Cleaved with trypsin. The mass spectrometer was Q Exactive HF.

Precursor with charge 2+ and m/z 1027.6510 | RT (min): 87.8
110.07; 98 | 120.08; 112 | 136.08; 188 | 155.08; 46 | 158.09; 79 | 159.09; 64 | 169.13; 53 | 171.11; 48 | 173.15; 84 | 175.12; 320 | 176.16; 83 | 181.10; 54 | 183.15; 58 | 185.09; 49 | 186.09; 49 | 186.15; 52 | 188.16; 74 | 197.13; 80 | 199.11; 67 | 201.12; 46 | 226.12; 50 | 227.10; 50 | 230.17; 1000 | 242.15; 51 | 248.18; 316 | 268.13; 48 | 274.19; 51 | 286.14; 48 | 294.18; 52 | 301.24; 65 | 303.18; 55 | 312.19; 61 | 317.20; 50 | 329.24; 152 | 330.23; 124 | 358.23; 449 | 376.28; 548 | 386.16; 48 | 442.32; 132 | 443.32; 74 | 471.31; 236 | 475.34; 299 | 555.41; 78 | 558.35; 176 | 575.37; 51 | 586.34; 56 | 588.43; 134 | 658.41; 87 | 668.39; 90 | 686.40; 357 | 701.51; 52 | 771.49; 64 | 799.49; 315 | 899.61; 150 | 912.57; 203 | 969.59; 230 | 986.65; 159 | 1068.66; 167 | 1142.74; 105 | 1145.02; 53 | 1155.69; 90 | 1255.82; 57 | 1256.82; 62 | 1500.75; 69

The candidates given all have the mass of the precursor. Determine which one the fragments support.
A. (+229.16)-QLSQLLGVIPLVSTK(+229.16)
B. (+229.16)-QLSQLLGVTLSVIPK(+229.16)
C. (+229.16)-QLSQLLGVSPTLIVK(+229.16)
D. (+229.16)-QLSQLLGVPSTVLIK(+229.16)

Choose C, (+229.16)-QLSQLLGVSPTLIVK(+229.16).

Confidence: very high
Peak identities: internal-LG = 171.11 | internal-PT-H2O = 181.10 | internal-SP = 185.09 | internal-PT = 199.11 | internal-LS = 201.12 | intact tag = 230.17 | internal-QL = 242.15 | internal-SPT-H2O = 268.13 | internal-SPT = 286.14 | internal-PTL-H2O = 294.18 | internal-PTL = 312.19 | a1 = 330.23 | b1 = 358.23 | y1 = 376.28 | a2 = 443.32 | b2 = 471.31 | y2 = 475.34 | b3 = 558.35 | y3 = 588.43 | a4 = 658.41 | b4-H2O = 668.39 | b4 = 686.40 | y4 = 701.51 | a5 = 771.49 | b5 = 799.49 | y6 = 899.61 | b6 = 912.57 | b7 = 969.59 | y7 = 986.65 | b8 = 1068.66 | y9 = 1142.74 | b9 = 1155.69 | y10 = 1255.82 | y10+i = 1256.82